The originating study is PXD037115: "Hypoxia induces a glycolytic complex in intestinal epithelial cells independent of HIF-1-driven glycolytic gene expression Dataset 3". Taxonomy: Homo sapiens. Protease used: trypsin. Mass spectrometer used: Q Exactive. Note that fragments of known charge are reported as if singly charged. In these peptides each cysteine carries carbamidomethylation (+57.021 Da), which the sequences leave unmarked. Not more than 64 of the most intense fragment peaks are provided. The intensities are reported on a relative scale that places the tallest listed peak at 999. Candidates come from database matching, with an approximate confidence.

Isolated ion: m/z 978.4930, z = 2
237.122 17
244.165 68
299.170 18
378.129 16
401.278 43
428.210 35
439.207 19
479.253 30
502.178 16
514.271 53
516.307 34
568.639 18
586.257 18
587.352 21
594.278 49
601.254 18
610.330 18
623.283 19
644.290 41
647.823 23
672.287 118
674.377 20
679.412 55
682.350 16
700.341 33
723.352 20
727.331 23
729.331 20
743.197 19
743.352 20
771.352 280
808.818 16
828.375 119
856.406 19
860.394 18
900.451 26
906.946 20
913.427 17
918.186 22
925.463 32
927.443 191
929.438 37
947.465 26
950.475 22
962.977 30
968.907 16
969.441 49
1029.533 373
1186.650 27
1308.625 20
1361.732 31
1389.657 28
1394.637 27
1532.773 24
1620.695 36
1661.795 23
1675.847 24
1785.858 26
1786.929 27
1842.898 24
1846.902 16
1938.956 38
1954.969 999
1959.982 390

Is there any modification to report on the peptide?
No, there is none to report.

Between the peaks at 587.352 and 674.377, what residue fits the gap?
The separation is 87.025, consistent with serine (S) at residue mass 87.032.

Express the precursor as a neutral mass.
First m/z − 1.00728, then × 2: 1954.971 Da.

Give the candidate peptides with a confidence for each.
1. AVQEDEVGVPGSNSADLLR, probability 0.99

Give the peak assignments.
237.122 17 ?
244.165 68 ?
299.170 18 b3
378.129 16 ?
401.278 43 ?
428.210 35 b4
439.207 19 ?
479.253 30 ?
502.178 16 int QEDE
514.271 53 ?
516.307 34 y4
568.639 18 ?
586.257 18 ?
587.352 21 y5
594.278 49 ?
601.254 18 ?
610.330 18 ?
623.283 19 ?
644.290 41 a6
647.823 23 ?
672.287 118 b6
674.377 20 y6
679.412 55 ?
682.350 16 ?
700.341 33 ?
723.352 20 ?
727.331 23 ?
729.331 20 ?
743.197 19 ?
743.352 20 a7
771.352 280 b7
808.818 16 ?
828.375 119 b8
856.406 19 ?
860.394 18 ?
900.451 26 ?
906.946 20 ?
913.427 17 ?
918.186 22 ?
925.463 32 ?
927.443 191 b9
929.438 37 ?
947.465 26 ?
950.475 22 ?
962.977 30 ?
968.907 16 ?
969.441 49 ?
1029.533 373 y10
1186.650 27 ?
1308.625 20 ?
1361.732 31 ?
1389.657 28 ?
1394.637 27 ?
1532.773 24 ?
1620.695 36 ?
1661.795 23 ?
1675.847 24 ?
1785.858 26 y17
1786.929 27 ?
1842.898 24 ?
1846.902 16 ?
1938.956 38 ?
1954.969 999 ?
1959.982 390 ?